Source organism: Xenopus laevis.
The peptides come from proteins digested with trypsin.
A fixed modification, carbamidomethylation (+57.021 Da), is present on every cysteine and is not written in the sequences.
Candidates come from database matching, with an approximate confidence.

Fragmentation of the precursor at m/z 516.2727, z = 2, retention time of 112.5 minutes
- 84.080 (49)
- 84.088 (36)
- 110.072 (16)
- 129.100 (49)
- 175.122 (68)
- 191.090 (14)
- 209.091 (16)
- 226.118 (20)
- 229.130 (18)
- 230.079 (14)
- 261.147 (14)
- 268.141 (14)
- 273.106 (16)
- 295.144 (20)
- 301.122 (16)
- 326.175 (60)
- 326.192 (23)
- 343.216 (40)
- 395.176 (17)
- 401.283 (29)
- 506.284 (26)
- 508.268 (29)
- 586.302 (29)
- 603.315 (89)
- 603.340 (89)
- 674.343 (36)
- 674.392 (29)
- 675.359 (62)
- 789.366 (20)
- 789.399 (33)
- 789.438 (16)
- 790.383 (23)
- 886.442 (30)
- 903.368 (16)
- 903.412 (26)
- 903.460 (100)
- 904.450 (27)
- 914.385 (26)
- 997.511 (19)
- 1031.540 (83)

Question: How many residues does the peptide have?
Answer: 9 residues long.

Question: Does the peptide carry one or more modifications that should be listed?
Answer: None to report.

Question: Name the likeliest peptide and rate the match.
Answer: KNDAPYPAR
Posterior probability: 0.99

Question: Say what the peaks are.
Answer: 84.080 (imm. K-NH3); 175.122 (y1+); 226.118 (b2-NH3+); 229.130 (y2-NH3+); 301.122 (int(NDA)); 326.175 (y3-NH3+); 343.216 (y3+); 506.284 (y4+); 508.268 (b5-H2O+); 586.302 (y5-NH3+); 603.315 (y5+); 674.343 (y6+); 789.399 (y7+); 886.442 (y8-NH3+); 903.412 (y8+); 1031.540 (precursor+)